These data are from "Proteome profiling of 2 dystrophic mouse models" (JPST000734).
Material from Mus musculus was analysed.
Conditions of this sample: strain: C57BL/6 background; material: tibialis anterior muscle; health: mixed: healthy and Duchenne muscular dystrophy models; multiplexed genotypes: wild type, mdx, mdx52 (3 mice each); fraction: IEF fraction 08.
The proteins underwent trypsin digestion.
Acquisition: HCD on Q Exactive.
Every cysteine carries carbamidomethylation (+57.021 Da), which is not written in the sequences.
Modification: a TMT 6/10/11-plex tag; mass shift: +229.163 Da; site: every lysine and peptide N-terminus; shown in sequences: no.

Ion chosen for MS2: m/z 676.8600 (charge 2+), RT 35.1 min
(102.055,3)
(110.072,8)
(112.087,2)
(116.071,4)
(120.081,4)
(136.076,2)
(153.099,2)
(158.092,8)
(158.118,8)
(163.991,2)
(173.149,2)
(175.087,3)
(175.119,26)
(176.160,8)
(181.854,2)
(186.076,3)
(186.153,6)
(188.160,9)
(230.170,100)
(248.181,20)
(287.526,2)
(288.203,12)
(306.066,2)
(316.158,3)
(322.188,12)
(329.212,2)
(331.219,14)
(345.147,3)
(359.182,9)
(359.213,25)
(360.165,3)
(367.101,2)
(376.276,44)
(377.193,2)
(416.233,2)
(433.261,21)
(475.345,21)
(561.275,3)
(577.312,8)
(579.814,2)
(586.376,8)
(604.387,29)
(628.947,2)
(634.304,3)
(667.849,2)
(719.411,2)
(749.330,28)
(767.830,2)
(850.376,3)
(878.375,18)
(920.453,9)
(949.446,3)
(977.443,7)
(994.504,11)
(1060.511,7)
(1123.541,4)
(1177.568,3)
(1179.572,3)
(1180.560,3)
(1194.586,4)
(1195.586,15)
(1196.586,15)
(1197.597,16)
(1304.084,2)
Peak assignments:
- 376.276: y1
- 475.345: y2
- 604.387: y3
- 994.504: y6
- 359.213: b1
- 749.330: b4
- 878.375: b5
- 977.443: b6
- 586.376: y3-H2O
- 331.219: a1
- 850.376: a5
- 949.446: a6
- 667.849: precursor-H2O++
- 102.055: imm(E)
- 230.170: whole tag
Leading candidate: EEM(+15.99)NEVK - about even, 45%